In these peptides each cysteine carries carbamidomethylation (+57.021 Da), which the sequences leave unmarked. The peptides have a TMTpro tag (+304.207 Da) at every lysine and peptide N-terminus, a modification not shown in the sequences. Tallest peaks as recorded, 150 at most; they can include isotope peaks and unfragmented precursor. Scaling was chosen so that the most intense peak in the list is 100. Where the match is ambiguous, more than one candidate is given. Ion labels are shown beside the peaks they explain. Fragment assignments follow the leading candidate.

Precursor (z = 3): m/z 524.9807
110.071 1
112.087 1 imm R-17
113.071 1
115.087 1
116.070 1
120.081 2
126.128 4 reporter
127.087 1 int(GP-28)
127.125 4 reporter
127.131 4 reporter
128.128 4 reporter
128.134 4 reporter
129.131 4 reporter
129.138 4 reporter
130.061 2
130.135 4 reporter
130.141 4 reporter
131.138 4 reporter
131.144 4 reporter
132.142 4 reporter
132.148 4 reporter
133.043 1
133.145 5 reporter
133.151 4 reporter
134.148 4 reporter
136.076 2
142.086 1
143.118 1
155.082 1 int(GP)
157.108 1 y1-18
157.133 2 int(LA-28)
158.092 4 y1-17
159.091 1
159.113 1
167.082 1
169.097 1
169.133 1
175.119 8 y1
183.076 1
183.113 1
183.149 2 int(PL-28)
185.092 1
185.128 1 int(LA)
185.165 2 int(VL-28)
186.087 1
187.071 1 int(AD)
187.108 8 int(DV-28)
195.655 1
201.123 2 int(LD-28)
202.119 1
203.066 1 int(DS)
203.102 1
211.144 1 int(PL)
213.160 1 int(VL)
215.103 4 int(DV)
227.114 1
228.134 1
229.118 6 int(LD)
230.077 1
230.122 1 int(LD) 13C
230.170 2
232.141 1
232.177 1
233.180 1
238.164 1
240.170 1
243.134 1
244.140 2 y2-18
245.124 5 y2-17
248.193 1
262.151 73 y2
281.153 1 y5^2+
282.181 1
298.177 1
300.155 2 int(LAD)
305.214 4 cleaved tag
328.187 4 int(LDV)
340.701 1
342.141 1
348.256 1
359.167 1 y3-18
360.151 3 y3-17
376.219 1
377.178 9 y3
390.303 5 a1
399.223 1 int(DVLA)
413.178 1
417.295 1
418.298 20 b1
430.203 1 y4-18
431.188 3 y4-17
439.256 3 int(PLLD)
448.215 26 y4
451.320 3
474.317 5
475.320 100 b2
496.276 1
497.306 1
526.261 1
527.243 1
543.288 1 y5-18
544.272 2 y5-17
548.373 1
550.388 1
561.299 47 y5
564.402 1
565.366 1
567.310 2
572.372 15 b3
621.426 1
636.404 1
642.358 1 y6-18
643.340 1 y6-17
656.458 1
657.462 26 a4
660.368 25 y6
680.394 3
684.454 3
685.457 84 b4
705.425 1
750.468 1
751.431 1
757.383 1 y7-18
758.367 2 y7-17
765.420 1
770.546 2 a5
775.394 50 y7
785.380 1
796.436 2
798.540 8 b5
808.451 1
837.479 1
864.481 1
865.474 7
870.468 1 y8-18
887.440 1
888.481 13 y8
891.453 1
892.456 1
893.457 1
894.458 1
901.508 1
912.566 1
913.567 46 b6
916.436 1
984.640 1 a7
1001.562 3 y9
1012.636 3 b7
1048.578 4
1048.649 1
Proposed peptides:
  LGPLLDVLADSR	99%
PTMs: only the fixed ones
Calculated mass: 1571.9207 Da
Cleavages seen: 11 of 11
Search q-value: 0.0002
Source protein: Mannosyl-oligosaccharide glucosidase (Mogs, O88941)
Position in protein: 706-717
Taxon: Rattus norvegicus
Observed mass: 1571.920 Da
Residues whose order the peaks leave open: none

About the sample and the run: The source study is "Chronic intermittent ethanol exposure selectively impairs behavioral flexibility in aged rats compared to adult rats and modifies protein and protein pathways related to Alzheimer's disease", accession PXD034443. Species: Rattus norvegicus. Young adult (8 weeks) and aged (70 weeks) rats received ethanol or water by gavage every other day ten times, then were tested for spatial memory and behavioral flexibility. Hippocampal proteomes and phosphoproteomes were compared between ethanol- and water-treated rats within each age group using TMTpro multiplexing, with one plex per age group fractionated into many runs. Experimental condition: material: hippocampus; time: young adult (8 weeks old at start); tmt mix: ethanol gavage and water gavage rats; fraction: 14. Digestion enzyme: trypsin. Source instrument: Q Exactive HF.